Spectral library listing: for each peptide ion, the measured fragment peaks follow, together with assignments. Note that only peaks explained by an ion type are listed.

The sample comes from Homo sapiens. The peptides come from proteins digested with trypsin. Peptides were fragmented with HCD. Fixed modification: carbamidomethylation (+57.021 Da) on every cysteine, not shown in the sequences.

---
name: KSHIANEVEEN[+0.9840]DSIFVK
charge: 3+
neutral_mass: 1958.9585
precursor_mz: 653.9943
masses: [780.398,823.422,952.462,1081.504,390.703,440.240,393.249,129.102,879.466,593.366,147.112,382.188,504.760,537.315,246.181,1008.521,244.092,201.123,353.193,130.086,120.080]
heights: [100,96,83,80,66,60,59,30,27,25,23,21,17,17,16,15,15,14,14,13,12]
annotation: ["b7","y7","y8","y9","b7++","b8++","y3","y1-H2O","b8","y5","y1","b7-NH3++","b9++","b5","y2","b9","int. NE","int. SI","b3","y1-NH3","imm. F"]
Confidence: 99%

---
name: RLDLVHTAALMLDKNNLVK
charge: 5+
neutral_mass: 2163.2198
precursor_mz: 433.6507
masses: [86.096,489.277,104.053,453.758,472.279,444.753,418.240,84.081,415.737,72.081,147.112,409.233,129.102,367.717,110.071,130.086,597.368,545.818,157.132,537.797,480.272,246.179,358.223,587.350,830.459,715.437,342.174,243.146,244.127,185.127]
heights: [100,78,50,36,29,25,23,20,20,18,18,17,16,14,13,11,11,10,10,9,9,8,6,5,5,4,4,4,4,2]
annotation: ["imm. L/I","b9++","imm. M","b8++","y8++","b8-H2O++","b7++","imm. K-NH3","y7++","imm. V","y1","b7-H2O++","y1-H2O","b6++","imm. H","y1-NH3","b5","b10++","int. AL-CO","y9++","b9-H2O++","y2","y6++","y5","y7","y6","int. NNL","int. KN","int. DK","int. AL"]
Confidence: 99%

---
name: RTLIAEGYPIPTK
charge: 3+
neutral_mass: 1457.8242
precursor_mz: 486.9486
masses: [136.076,345.213,555.354,741.425,187.144,102.055,484.324,129.102,278.179,183.150,147.113,904.488,371.241,775.430,684.405,215.140,201.087,248.161,527.367,130.086,211.145,327.204]
heights: [100,85,85,71,41,32,28,28,26,20,20,15,15,14,12,12,9,7,6,6,5,4]
annotation: ["imm. Y","y3","b5","b7","int. TL-CO","imm. E","b4","y1-H2O","b5++","int. PI-CO","y1","b8","b3","y7","b6","int. TL","int. AE","y2","a5","y1-NH3","int. PI","y3-H2O"]
Confidence: 99%

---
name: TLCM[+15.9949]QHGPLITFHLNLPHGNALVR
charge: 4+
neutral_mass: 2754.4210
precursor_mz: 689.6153
masses: [187.144,847.770,863.497,215.139,120.081,673.865,110.072,795.440,670.883,629.377,636.582,636.332,673.612,794.936,133.043,602.355,744.920,744.418,636.077,101.071,685.609,766.436,702.731,1090.608,685.364,175.119,432.247,657.041,447.592,985.055,946.981,530.632,851.482,527.739,1054.471,625.799,530.294,745.404]
heights: [100,34,30,27,26,23,22,19,19,18,18,18,18,18,15,13,11,11,11,11,10,10,9,9,9,9,8,8,8,7,7,7,6,6,6,6,6,6]
annotation: ["a2","y22+++","y8","b2","imm. F","parent-CH4SO++++ M+1","imm. H","y14++ M+1","y12++","y6","y22++++ M+2","y22++++ M+1","parent-CH4SO++++","y14++","imm. C(cam)","y11++","y13++ M+1","y13++","y22++++","imm. Q","parent-NH3++++ M+1","y7","y19+++","y10","parent-NH3++++","y1","y8++","y18+++","y12+++","y18++","b16++","y14+++ M+1","y15++","b9++","b9","b11-H2O++","y14+++","y20+++"]
Confidence: 99%